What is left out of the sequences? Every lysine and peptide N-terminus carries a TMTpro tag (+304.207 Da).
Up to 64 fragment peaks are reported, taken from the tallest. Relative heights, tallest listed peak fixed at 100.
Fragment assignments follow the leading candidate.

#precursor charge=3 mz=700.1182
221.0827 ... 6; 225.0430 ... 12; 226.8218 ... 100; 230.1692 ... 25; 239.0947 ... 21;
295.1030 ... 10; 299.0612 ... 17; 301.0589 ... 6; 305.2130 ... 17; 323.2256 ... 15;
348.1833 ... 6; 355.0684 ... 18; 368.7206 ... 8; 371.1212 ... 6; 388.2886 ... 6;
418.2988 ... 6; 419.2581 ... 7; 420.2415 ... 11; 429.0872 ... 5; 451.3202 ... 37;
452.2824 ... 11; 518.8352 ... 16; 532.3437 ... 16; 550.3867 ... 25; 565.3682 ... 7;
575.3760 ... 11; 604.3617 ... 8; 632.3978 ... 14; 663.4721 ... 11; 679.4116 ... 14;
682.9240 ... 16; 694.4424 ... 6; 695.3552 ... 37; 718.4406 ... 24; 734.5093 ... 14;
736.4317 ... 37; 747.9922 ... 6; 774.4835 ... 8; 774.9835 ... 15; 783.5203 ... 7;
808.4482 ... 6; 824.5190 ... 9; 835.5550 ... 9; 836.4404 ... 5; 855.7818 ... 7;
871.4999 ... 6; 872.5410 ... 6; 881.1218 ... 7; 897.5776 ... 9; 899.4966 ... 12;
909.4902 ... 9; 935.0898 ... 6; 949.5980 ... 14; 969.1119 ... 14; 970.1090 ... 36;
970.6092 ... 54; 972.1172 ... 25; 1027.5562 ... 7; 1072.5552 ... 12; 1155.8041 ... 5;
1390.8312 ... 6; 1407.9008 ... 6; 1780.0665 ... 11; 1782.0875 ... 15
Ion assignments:
305.2130: whole tag
420.2415: b(1)
451.3202: y(1)
518.8352: b(4)++
550.3867: y(2)
575.3760: b(5)++
604.3617: b(3)
632.3978: b(6)++
663.4721: y(3)
682.9240: b(7)++
694.4424: p-NH3+++
718.4406: b(8)++
734.5093: y(4)
747.9922: y(8)++
774.9835: b(9)++
783.5203: y(9)++
824.5190: b(10)++
835.5550: y(5)
949.5980: y(6)
Best match: DIAKINTAIVK
Probability correct: 0.99
Competing matches: -
Modifications: only the fixed ones | Precursor mass error: -0.7 ppm | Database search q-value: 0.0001 | Species: Bdellovibrio bacteriovorus | Measured neutral mass: 2097.333 Da | Residues whose order the peaks leave open: none
Further peaks fit a co-eluting peptide: NIFGYQYTIPTHQGR, charge 3, m/z 700.37; its peaks: b(2) 532.3437, b(3) 679.4116, y(6) 695.3552, b(4) 736.4317, b(5) 899.4966, y(8) 909.4902, b(6) 1027.5562, y(9) 1072.5552

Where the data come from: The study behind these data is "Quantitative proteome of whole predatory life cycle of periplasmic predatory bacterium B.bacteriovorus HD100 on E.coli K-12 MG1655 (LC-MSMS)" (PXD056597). In terms of species, the sample is from Bdellovibrio bacteriovorus HD100. Recorded for this sample: strain: HD100 and K-12 MG1655; material: cell pellet; genotype: wild type; medium: Ca/HEPES buffer. The proteins underwent trypsin digestion. Measurements were performed with Orbitrap Fusion Lumos as the instrument.